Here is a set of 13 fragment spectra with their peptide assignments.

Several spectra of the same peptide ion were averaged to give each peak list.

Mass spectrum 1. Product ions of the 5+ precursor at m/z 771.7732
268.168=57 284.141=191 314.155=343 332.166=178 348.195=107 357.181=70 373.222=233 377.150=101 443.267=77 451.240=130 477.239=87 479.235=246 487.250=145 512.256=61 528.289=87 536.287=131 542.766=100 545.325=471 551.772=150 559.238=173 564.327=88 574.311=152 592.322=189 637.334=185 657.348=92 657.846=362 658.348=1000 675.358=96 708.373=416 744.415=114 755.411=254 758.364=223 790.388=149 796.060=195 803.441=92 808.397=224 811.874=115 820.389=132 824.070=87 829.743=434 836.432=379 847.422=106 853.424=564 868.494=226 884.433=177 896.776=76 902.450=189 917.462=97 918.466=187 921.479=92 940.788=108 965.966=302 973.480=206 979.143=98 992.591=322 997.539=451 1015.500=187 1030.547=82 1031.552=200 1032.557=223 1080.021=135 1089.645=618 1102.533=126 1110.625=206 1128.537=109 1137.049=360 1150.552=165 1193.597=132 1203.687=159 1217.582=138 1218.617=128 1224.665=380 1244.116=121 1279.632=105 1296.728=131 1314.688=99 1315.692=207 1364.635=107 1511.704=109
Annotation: 373.222: y3+ | 536.287: y4+ | 637.334: y5+ | 708.373: y6+ | 836.432: y7+ | 487.250: y8++ | 1102.533: y9+ | 551.772: y9++ | 1364.635: y11+ | 1511.704: y12+ | 820.389: y13++ | 884.433: y14++ | 965.966: y15++ | 1015.500: y16++ | 1080.021: y17++ | 1137.049: y18++ | 758.364: y18+++ | 1193.597: y19++ | 796.060: y19+++ | 1244.116: y20++ | 829.743: y20+++ | 1279.632: y21++ | 853.424: y21+++ | 902.450: y22+++ | 940.788: y23+++ | 332.166: b3+ | 479.235: b4+ | 592.322: b5+ | 808.397: b7+ | 921.479: b8+ | 1150.552: b10+ | 542.766: y9-H2O++ | 811.874: y13-NH3++ | 1128.537: y18-NH3++ | 314.155: b3-H2O+ | 574.311: b5-H2O+ | 675.358: b6-H2O+ | 790.388: b7-H2O+ | 451.240: a4+ | 564.327: a5+ | 348.195: int. TVF | 357.181: int. INE | 377.150: int. NDF | 477.239: int. FITD
Rank 1: MTVFITDLNDFATINEVYKQFFDEHQATYPTR
How sure: 0.99
Modified residues: none
Chemical formula: C176H256N42O54S

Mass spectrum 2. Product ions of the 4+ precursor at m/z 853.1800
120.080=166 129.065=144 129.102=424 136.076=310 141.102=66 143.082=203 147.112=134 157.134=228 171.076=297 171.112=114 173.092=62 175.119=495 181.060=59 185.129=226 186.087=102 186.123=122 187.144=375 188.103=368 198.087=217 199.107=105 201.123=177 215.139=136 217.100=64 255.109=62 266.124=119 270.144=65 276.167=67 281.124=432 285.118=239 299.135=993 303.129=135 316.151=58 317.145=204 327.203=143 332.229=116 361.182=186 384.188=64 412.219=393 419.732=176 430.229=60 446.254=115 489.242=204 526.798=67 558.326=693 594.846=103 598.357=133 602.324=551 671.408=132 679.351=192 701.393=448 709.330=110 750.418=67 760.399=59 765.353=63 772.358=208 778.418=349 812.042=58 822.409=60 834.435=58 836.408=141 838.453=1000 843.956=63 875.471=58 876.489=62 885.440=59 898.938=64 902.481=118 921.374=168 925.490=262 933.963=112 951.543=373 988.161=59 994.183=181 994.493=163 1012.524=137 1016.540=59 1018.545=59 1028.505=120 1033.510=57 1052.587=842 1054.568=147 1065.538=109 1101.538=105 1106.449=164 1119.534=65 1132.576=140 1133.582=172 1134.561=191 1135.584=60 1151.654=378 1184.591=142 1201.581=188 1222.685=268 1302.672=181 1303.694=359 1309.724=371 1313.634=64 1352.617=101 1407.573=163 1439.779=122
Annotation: 175.119: y1+ | 361.182: y3+ | 489.242: y4+ | 602.324: y5+ | 701.393: y6+ | 838.453: y7+ | 419.732: y7++ | 951.543: y8+ | 1052.587: y9+ | 526.798: y9++ | 1151.654: y10+ | 1222.685: y11+ | 1309.724: y12+ | 834.435: y15++ | 898.938: y16++ | 1028.505: y19++ | 885.440: y24+++ | 1065.538: y29+++ | 317.145: b3+ | 430.229: b4+ | 198.087: b2-H2O+ | 299.135: b3-H2O+ | 412.219: b4-H2O+ | 875.471: b8-H2O+ | 188.103: a2+ | 171.112: int. AV | 173.092: int. TA | 186.087: int. QG | 187.144: int. TI-CO | 199.107: int. PT | 201.123: int. VT | 215.139: int. TI | 327.203: int. PTK | 679.351: int. PTKHSQ | 120.080: Imm-F
Rank 1: NTTIPTKHSQVFSTAEDN(deam)QSAVTIHVLQGER
How sure: 0.99
Modified residues: deamidation on N18
Chemical formula: C145H233N43O52

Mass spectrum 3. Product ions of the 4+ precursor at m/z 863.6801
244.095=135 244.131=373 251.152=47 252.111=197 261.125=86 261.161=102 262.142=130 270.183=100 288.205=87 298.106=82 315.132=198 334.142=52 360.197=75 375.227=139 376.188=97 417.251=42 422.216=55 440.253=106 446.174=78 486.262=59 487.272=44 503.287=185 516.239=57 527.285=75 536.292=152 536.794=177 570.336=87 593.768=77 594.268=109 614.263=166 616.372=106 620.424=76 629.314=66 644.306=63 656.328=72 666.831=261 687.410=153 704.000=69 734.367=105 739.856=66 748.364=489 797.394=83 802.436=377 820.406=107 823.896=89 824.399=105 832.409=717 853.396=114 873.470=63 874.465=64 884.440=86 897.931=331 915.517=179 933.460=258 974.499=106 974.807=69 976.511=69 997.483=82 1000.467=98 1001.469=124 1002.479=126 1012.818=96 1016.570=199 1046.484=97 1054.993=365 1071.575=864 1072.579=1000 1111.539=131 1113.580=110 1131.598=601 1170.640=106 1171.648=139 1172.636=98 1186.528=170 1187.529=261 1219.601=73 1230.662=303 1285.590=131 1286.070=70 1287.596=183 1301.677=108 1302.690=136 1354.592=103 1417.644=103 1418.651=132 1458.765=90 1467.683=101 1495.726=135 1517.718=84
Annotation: 262.142: y2+ | 375.227: y3+ | 503.287: y4+ | 616.372: y5+ | 687.410: y6+ | 802.436: y7+ | 915.517: y8+ | 1016.570: y9+ | 1131.598: y10+ | 1230.662: y11+ | 1458.765: y13+ | 252.111: b2+ | 422.216: b4+ | 666.831: b12++ | 1495.726: b13+ | 748.364: b13++ | 832.409: b15++ | 897.931: b16++ | 933.460: b17++ | 997.483: b18++ | 1054.993: b19++ | 1111.539: b20++ | 244.131: y2-H2O+ | 486.262: y4-NH3+ | 1113.580: y10-H2O+ | 739.856: b13-NH3++ | 823.896: b15-NH3++ | 1046.484: b19-NH3++ | 244.095: int. QD | 261.125: int. YP | 315.132: int. AQD | 446.174: int. MAQD | 614.263: int. PAMAQD | 824.399: b15-NH3++ iso1
Rank 1: NHGLSPREPVMNYPAMAQDLVDTLDALQIDK
How sure: 0.99
Modified residues: none
Chemical formula: C149H239N41O49S2

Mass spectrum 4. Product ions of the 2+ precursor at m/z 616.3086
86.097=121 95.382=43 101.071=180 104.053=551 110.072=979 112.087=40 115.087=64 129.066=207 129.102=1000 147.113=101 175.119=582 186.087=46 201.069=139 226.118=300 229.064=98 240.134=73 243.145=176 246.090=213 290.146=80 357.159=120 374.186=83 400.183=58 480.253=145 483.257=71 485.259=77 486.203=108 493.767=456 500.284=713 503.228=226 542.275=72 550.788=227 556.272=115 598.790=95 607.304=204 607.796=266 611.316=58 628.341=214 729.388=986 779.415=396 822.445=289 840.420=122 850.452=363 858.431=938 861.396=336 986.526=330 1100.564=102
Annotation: 175.119: y1+ | 290.146: y2+ | 500.284: y4+ | 628.341: y5+ | 729.388: y6+ | 858.431: y7+ | 986.526: y8+ | 493.767: y8++ | 1100.564: y9+ | 550.788: y9++ | 246.090: b2+ | 374.186: b3+ | 503.228: b4+ | 483.257: y4-NH3+ | 611.316: y5-NH3+ | 840.420: y7-H2O+ | 485.259: y8-NH3++ | 542.275: y9-NH3++ | 229.064: b2-NH3+ | 357.159: b3-NH3+ | 486.203: b4-NH3+ | 607.304: precursor-H2O++ | 607.796: precursor-NH3++ | 226.118: int. QP | 243.145: int. NK | 86.097: Imm-L/I | 101.071: Imm-Q | 104.053: Imm-M | 112.087: Imm-R-NH3
Rank 1: MNKETQPIDR
How sure: 0.99
Modified residues: none
Chemical formula: C50H86N16O18S

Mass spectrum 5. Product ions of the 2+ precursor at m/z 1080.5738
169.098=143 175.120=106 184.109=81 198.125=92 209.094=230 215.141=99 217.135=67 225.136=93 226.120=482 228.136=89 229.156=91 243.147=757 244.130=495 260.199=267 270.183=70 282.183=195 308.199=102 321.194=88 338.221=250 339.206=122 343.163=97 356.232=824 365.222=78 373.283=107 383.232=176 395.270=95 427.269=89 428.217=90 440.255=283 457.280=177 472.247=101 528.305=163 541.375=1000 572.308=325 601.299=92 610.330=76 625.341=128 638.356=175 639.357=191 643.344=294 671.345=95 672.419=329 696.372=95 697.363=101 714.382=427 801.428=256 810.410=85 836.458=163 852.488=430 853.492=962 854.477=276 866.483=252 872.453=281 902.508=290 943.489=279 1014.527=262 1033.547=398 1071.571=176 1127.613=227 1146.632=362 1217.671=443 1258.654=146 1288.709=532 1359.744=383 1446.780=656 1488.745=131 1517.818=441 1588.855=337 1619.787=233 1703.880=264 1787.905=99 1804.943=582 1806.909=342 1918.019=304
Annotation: 260.199: y2+ | 373.283: y3+ | 541.375: y5+ | 672.419: y6+ | 902.508: y8+ | 1033.547: y9+ | 1146.632: y10+ | 1217.671: y11+ | 1288.709: y12+ | 1446.780: y14+ | 1517.818: y15+ | 1588.855: y16+ | 1703.880: y17+ | 1804.943: y18+ | 1918.019: y19+ | 243.147: b2+ | 356.232: b3+ | 457.280: b4+ | 572.308: b5+ | 643.344: b6+ | 714.382: b7+ | 872.453: b9+ | 943.489: b10+ | 472.247: b10++ | 1014.527: b11+ | 1127.613: b12+ | 1258.654: b13+ | 1488.745: b15+ | 1619.787: b16+ | 225.136: b2-H2O+ | 226.120: b2-NH3+ | 338.221: b3-H2O+ | 339.206: b3-NH3+ | 440.255: b4-NH3+ | 625.341: b6-H2O+ | 696.372: b7-H2O+ | 697.363: b7-NH3+ | 671.345: b14-H2O++ | 1071.571: precursor-H2O++ | 169.098: int. PA | 215.141: int. IT | 282.183: int. PAI | 395.270: int. PAII
Rank 1: NKITDAASAAALMTEMPAIIK
How sure: 0.99
Modified residues: none
Chemical formula: C93H162N24O30S2

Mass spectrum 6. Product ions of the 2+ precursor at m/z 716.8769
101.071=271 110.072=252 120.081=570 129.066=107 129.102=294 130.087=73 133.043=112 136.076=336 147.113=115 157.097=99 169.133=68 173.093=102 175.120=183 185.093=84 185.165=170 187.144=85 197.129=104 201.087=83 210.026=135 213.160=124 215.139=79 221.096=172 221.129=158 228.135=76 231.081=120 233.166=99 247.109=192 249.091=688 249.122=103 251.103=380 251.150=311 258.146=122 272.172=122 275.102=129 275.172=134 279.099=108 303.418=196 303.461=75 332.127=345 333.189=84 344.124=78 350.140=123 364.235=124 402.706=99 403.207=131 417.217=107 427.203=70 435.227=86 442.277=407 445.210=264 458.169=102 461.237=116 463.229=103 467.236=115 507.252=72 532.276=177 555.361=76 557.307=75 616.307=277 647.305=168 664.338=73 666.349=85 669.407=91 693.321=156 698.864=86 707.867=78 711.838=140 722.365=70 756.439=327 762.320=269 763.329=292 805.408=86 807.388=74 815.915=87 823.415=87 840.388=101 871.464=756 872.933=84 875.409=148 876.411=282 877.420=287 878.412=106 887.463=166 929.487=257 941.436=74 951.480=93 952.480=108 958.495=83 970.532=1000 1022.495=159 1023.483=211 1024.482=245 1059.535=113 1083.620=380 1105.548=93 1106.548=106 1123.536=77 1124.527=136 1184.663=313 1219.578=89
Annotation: 175.120: y1+ | 442.277: y4+ | 555.361: y5+ | 669.407: y6+ | 756.439: y7+ | 871.464: y8+ | 970.532: y9+ | 1083.620: y10+ | 1184.663: y11+ | 249.091: b2+ | 350.140: b3+ | 463.229: b4+ | 185.093: b2-CH4SO+ | 231.081: b2-H2O+ | 332.127: b3-H2O+ | 445.210: b4-H2O+ | 221.096: a2+ | 435.227: a4+ | 707.867: precursor-H2O++
Rank 1: M(ox)TTIVDSNLPVAR
How sure: 0.99
Modified residues: oxidation on M1
Chemical formula: C60H105N17O21S

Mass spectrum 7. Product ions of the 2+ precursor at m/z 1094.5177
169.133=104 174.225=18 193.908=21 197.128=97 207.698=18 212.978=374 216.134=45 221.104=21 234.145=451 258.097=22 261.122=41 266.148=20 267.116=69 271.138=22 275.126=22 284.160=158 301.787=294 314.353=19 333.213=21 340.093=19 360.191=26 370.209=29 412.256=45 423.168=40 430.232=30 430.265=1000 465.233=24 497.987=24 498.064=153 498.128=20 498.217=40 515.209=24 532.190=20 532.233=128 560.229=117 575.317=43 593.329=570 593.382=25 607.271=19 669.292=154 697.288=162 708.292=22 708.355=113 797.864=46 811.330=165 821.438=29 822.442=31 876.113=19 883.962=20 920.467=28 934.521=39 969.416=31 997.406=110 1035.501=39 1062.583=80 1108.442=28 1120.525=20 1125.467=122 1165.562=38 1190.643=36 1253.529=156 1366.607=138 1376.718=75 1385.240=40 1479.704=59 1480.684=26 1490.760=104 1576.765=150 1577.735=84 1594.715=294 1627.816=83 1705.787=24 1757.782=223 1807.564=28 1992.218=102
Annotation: 234.145: y2+ | 333.213: y3+ | 430.265: y4+ | 593.329: y5+ | 708.355: y6+ | 821.438: y7+ | 934.521: y8+ | 1062.583: y10+ | 1190.643: y11+ | 1376.718: y12+ | 423.168: b3+ | 560.229: b4+ | 697.288: b5+ | 1480.684: b12+ | 216.134: y2-H2O+ | 412.256: y4-H2O+ | 575.317: y5-H2O+ | 1108.442: b8-H2O+ | 267.116: a2+ | 532.233: a4+ | 669.292: a5+ | 169.133: int. PV-CO | 197.128: int. PV | 261.122: int. YP | 266.148: int. PVS-H2O | 275.126: int. HH | 284.160: int. PVS | 360.191: int. YPV | 370.209: int. QGAL
Rank 1: MYQHHN(deam)WQGALLDYPVSK
How sure: 0.98
Modified residues: deamidation on N6
Chemical formula: C100H142N26O28S

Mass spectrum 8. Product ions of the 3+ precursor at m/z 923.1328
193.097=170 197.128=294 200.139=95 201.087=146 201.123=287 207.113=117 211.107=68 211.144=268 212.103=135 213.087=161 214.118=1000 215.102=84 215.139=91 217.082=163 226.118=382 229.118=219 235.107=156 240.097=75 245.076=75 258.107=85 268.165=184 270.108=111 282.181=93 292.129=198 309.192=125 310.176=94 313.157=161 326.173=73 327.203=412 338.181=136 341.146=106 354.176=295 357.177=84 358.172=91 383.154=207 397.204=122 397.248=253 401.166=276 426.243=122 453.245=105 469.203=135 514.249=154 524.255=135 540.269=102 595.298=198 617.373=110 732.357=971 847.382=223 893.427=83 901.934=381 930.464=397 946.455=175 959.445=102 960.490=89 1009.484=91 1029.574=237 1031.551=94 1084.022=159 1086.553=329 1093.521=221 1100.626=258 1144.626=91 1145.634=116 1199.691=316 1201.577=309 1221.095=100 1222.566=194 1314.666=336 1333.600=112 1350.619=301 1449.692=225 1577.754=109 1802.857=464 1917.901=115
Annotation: 338.181: y2+ | 524.255: y3+ | 595.298: y4+ | 732.357: y5+ | 847.382: y6+ | 946.455: y7+ | 1093.521: y8+ | 1222.566: y9+ | 1350.619: y10+ | 1449.692: y11+ | 1577.754: y12+ | 1802.857: y14+ | 901.934: y14++ | 1917.901: y15+ | 959.445: y15++ | 1221.095: y20++ | 214.118: b2+ | 327.203: b3+ | 358.172: y5-NH3++ | 1333.600: y10-NH3+ | 893.427: y14-NH3++ | 309.192: b3-H2O+ | 310.176: b3-NH3+ | 197.128: int. PV | 201.123: int. DL-CO | 211.144: int. LP | 213.087: int. DP | 215.102: int. VD | 226.118: int. PQ | 229.118: int. DL | 240.097: int. QE-H2O | 258.107: int. QE | 341.146: int. DPQ | 354.176: int. PQQ | 357.177: int. VQE | 453.245: int. PQQV | 469.203: int. DPQQ
Rank 1: NVLPVDLVDPQQVQEFVDHAWYR
How sure: 0.99
Modified residues: none
Chemical formula: C127H187N33O37

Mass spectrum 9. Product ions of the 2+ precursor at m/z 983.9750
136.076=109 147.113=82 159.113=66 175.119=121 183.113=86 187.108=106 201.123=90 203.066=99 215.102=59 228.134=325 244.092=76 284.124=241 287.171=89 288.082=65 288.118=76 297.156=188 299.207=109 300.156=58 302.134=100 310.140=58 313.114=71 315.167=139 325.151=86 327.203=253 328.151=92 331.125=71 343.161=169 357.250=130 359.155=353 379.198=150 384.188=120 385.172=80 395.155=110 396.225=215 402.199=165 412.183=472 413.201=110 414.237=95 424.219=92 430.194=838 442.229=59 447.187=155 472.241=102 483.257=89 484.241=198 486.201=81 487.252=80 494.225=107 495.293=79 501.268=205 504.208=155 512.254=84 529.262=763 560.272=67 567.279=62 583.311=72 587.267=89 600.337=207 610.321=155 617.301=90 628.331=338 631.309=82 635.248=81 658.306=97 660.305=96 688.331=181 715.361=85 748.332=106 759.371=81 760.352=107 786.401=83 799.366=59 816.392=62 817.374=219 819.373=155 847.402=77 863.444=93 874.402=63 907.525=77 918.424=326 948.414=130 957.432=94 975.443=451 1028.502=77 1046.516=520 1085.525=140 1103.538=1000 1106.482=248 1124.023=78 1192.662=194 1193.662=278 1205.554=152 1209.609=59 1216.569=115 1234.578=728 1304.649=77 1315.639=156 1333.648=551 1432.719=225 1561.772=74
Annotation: 147.113: y1+ | 357.250: y3+ | 907.525: y8+ | 1192.662: y11+ | 288.082: b3+ | 1193.662: y11+ iso1
Rank 1: N(deam)GDMLN(deam)QPSTPQPDIPLK
How sure: 0.90
Modified residues: deamidation on N1 and deamidation on N6
Chemical formula: C84H135N21O31S

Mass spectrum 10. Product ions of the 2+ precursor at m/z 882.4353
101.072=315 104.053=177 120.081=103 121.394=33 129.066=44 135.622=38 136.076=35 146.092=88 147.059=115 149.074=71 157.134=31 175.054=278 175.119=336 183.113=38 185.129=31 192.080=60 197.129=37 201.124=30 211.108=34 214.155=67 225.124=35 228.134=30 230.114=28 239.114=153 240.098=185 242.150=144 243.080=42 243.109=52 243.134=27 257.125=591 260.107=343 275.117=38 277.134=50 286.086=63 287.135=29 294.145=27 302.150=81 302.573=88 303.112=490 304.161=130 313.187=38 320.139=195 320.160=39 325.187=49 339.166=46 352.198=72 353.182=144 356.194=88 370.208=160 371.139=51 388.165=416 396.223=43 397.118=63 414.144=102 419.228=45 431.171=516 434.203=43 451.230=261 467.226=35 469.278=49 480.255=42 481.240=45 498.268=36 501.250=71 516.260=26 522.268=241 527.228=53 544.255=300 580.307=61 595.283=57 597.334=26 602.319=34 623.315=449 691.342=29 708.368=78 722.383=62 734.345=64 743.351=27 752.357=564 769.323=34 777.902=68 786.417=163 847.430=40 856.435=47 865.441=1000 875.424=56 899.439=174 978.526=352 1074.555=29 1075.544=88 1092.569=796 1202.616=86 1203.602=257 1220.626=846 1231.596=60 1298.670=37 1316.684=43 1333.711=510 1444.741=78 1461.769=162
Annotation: 175.119: y1+ | 304.161: y2+ | 451.230: y3+ | 522.268: y4+ | 623.315: y5+ | 752.357: y6+ | 865.441: y7+ | 978.526: y8+ | 1092.569: y9+ | 1220.626: y10+ | 1333.711: y11+ | 1461.769: y12+ | 287.135: y2-NH3+ | 434.203: y3-NH3+ | 734.345: y6-H2O+ | 847.430: y7-H2O+ | 1074.555: y9-H2O+ | 1075.544: y9-NH3+ | 1202.616: y10-H2O+ | 1203.602: y10-NH3+ | 1316.684: y11-NH3+ | 1444.741: y12-NH3+ | 722.383: y12-H2O++ | 769.323: b6-NH3+ | 214.155: int. QL-CO | 225.124: int. IE-H2O | 228.134: int. NI | 242.150: int. QL | 243.109: int. QN | 243.134: int. IE | 302.150: int. TAF-H2O | 320.160: int. TAF | 356.194: int. LQN | 370.208: int. QLQ | 469.278: int. LQNI | 101.072: Imm-Q | 104.053: Imm-M | 120.081: Imm-F
Rank 1: (ac)-MQ(deam)QLQNIIETAFER
How sure: 0.99
Modified residues: acetylation on the N-terminus and deamidation on Q2
Chemical formula: C76H122N20O26S

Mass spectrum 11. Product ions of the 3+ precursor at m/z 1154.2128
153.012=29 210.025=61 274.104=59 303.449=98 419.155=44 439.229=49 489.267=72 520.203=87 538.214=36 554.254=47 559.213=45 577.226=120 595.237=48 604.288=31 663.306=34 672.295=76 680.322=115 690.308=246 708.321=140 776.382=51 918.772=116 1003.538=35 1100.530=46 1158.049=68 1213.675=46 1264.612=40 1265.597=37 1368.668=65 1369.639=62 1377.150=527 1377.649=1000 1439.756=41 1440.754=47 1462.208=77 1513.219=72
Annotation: 489.267: y4+ | 604.288: y5+ | 776.382: y7+ | 1003.538: y9+ | 1213.675: y11+ | 1439.756: y13+ | 1100.530: y20++ | 1158.049: y21++ | 1264.612: y23++ | 1377.150: y25++ | 1462.208: y27++ | 274.104: b3+ | 538.214: b5+ | 595.237: b6+ | 708.321: b7+ | 1368.668: y25-NH3++ | 419.155: b4-H2O+ | 520.203: b5-H2O+ | 577.226: b6-H2O+ | 690.308: b7-H2O+ | 680.322: a7+ | 439.229: int. PQNV | 554.254: int. PQNVD | 1377.649: y25++ iso1 | 1440.754: y13+ iso1
Rank 1: N(deam)GTYTGLPQNVDTAEDSEQPEPIKVTADEVNK
How sure: 0.90
Modified residues: deamidation on N1
Chemical formula: C146H230N38O59

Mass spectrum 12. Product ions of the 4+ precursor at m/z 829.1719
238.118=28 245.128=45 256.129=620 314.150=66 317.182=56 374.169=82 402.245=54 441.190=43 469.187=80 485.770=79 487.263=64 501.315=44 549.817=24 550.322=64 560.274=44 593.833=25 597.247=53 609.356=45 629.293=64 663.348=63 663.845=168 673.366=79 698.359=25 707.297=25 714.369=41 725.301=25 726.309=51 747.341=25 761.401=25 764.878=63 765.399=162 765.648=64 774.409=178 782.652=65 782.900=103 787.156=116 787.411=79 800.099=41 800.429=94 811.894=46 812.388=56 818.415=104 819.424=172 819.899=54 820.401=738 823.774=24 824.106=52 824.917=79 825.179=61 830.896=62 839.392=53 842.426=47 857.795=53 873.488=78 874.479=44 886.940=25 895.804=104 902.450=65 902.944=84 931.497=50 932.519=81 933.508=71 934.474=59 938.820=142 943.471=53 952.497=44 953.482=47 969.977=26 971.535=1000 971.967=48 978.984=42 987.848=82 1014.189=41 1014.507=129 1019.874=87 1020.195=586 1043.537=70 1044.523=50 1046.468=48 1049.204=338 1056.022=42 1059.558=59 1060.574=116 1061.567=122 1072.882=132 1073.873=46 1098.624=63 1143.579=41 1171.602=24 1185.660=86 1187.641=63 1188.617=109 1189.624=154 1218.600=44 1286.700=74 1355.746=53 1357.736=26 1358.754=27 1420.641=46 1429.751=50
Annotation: 487.263: y5+ | 673.366: y7+ | 774.409: y8+ | 873.488: y9+ | 485.770: y10++ | 1098.624: y11+ | 549.817: y11++ | 1185.660: y12+ | 1286.700: y13+ | 1357.736: y14+ | 800.099: y25+++ | 823.774: y26+++ | 895.804: y28+++ | 938.820: y29+++ | 987.848: y30+++ | 1020.195: y31+++ | 765.399: y31++++ | 1049.204: y32+++ | 787.156: y32++++ | 1072.882: y33+++ | 256.129: b3+ | 629.293: b6+ | 943.471: b19++ | 978.984: b20++ | 1014.507: b21++ | 238.118: b3-H2O+ | 726.309: b7-H2O+ | 969.977: b20-H2O++ | 1056.022: b22-H2O++ | 824.917: precursor-NH3++++ | 317.182: int. TSK | 374.169: int. PFE | 765.648: y31++++ iso1 | 787.411: y32++++ iso1 | 800.429: y25+++ iso1 | 824.106: y26+++ iso1 | 825.179: precursor-NH3++++ iso1 | 874.479: y9+ iso1 | 1358.754: y14+ iso1
Rank 1: PASPFEN(deam)TAPARPTSSTATAATSKPVTSVASGPR
How sure: 0.99
Modified residues: deamidation on N7
Chemical formula: C141H229N41O51

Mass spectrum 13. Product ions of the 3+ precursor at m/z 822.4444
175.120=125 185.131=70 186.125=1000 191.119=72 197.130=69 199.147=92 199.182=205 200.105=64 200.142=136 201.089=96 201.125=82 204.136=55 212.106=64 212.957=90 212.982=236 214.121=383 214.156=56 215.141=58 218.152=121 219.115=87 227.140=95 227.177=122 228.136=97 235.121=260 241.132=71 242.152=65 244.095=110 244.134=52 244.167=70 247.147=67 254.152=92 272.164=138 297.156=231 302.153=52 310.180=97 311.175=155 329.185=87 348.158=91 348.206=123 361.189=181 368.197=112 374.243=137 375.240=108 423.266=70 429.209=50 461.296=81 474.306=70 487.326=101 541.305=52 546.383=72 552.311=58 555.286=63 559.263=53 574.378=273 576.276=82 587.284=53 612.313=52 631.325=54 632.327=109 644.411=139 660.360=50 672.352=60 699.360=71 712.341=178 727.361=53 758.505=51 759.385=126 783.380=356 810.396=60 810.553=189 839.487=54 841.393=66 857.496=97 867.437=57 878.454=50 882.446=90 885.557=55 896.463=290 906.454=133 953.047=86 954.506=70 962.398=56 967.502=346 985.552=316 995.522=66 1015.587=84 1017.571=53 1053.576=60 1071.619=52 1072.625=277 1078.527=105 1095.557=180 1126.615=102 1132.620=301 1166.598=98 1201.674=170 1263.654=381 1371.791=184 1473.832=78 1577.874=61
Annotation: 218.152: y2+ | 374.243: y4+ | 487.326: y5+ | 244.167: y5++ | 810.553: y8+ | 474.306: y9++ | 1577.874: y14+ | 953.047: y17++ | 1017.571: y18++ | 1126.615: y20++ | 214.121: b2+ | 361.189: b3+ | 200.142: y2-H2O+ | 201.125: y2-NH3+ | 1473.832: y13-NH3+ | 186.125: a2+ | 228.136: int. GVA | 348.158: int. FAE | 348.206: int. HPL | 461.296: int. HPLL
Rank 1: NVFAELDVSWDKNHPLLLGVAK
How sure: 0.99
Modified residues: none
Chemical formula: C114H177N29O32

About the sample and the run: Sample origin: Escherichia coli. Dissociation method: HCD.